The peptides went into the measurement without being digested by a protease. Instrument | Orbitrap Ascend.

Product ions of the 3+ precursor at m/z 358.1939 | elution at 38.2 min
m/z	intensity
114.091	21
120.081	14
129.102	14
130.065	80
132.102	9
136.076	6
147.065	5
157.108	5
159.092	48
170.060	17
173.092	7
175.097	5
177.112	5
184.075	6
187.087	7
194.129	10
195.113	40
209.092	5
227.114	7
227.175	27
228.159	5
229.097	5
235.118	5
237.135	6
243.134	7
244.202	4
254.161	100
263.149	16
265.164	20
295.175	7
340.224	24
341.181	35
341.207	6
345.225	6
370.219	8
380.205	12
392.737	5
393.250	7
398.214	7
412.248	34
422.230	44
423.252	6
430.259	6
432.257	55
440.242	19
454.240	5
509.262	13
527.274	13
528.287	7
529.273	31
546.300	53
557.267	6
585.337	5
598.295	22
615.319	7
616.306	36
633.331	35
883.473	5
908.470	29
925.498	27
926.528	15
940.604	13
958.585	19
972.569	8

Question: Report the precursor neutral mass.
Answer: It comes to 1071.560 Da, via (m/z − 1.00728) × 3.

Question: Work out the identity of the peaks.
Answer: 254.161 -> b2, 432.257 -> y4, 546.300 -> y5, 159.092 -> immonium W, 422.230 -> b3-H2O, 616.306 -> y6-NH3, 633.331 -> y6, 412.248 -> a3, 529.273 -> y5-NH3, 114.091 -> y1-H2O, 440.242 -> b3, 527.274 -> b4, 509.262 -> b4-H2O, 132.102 -> y1, 528.287 -> y5-H2O, 615.319 -> y6-H2O, 237.135 -> b2-NH3, 345.225 -> y3

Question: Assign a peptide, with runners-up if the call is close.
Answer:
- RPWSNSRGL - 0.99

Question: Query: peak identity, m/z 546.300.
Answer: The peak at m/z 546.300 belongs to y5, i.e. the last 5 residues (NSRGL), charge 1+.

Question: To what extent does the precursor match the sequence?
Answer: From the calculated m/z, 358.1931, an error of +2.3 ppm follows.

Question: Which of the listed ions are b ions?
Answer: b2, b3 and b4.